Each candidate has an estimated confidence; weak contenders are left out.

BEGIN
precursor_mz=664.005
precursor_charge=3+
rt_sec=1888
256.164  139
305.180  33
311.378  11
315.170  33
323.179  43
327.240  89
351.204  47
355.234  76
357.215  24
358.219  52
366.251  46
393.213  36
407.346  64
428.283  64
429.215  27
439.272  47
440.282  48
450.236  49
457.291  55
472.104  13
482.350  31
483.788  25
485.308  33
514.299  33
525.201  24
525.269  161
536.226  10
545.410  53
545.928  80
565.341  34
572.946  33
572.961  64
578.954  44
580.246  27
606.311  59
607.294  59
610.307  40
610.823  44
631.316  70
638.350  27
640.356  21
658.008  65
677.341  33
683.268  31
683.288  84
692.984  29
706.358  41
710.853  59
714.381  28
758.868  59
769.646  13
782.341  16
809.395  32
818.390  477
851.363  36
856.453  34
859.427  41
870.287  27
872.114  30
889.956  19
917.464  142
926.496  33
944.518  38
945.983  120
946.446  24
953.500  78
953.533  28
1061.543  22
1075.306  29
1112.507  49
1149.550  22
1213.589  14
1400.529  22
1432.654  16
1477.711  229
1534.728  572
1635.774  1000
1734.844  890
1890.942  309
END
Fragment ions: y14 1635.774, y14 2+ 818.390, y15 +V 1734.844, y15 3+ 578.954, y16 2+ +V 917.464, b3 +GVV 256.164, b4 +V 355.234, a4 327.240, precursor-H2O 3+ 658.008
Sequence: GVVVISSEM(ox)PELIGIC(cam)DR
Reliability: weak, 55%

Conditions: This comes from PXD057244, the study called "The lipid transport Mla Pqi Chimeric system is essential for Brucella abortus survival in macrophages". The analysed material came from Brucella abortus. Conditions of this sample: material: cell lysate; extract: Strep-tag affinity pull-down of MpcA (MagStrep XT beads). Proteolysis was carried out with trypsin. Instrument | timsTOF Pro.